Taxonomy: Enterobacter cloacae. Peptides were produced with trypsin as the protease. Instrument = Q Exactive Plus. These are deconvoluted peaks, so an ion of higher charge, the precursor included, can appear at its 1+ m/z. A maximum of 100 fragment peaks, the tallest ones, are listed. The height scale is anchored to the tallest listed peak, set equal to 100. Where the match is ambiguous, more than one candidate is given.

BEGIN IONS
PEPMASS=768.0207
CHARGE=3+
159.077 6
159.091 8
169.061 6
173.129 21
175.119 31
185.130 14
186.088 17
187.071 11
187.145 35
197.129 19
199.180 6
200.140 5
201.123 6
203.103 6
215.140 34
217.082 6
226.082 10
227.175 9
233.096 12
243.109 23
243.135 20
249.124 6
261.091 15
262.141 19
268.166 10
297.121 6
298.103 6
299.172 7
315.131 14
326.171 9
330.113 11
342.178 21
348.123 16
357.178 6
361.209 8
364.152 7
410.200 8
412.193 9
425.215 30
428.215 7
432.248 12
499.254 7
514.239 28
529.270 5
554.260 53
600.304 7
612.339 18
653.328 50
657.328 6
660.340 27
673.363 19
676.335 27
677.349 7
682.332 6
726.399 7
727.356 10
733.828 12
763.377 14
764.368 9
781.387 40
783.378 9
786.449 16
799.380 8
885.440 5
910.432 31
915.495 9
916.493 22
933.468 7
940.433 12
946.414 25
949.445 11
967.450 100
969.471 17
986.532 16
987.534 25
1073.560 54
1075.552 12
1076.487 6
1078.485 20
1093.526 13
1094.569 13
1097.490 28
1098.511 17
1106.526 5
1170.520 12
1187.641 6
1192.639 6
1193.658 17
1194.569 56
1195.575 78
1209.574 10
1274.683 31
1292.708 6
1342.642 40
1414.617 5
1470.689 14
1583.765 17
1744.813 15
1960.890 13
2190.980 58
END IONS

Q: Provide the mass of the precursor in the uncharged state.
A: The neutral mass is 2301.040 Da, from (m/z − 1.00728) × 3.

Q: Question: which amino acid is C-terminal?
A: R, arginine.

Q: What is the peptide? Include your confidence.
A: ATIENAGSSDFLEGEQVEYSR - 98%

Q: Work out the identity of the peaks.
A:
175.12  y1
243.11  int NAG
268.17  b3-H2O
297.12  int ENA-H2O
315.13  int ENA
357.18  int IEN
425.22  y3
428.22  int IENA
529.27  b5
554.26  y4
600.30  b6
653.33  y5
657.33  b7
763.38  y6-H2O
764.37  y6-NH3
781.39  y6
910.43  y7
946.41  b10
949.45  y8-H2O
967.45  y8
1078.49  y9-H2O
1209.57  y10